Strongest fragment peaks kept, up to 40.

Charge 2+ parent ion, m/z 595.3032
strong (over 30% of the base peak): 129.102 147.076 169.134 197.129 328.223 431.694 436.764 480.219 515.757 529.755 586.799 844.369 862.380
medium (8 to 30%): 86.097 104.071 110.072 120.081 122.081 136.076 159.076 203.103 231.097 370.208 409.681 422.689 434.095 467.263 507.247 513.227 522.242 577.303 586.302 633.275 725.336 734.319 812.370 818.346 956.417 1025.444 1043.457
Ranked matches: {"TEQHHTQPVL": "99%"}
PTMs: none
Share of listed intensity explained: 57%
Taxon: Homo sapiens
Neutral mass: 1188.592 Da
Annotated peaks: 86.097 imm(L/I) | 110.072 imm(H) | 169.134 int. PV-CO | 197.129 int. PV | 203.103 a2 | 231.097 b2 | 328.223 y3 | 422.689 b7-H2O^2 | 431.694 b7^2 | 480.219 b8^2 | 529.755 b9^2 | 586.302 prec-H2O^2 | 586.799 prec-H2O^2 13C | 633.275 b5 | 734.319 b6 | 844.369 b7-H2O | 862.380 b7

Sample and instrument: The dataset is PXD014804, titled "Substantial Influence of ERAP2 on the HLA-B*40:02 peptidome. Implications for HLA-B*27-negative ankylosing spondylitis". The sample was obtained from Homo sapiens. These are peptides measured without any protease digest. MS/MS on Q Exactive, fragmentation by HCD.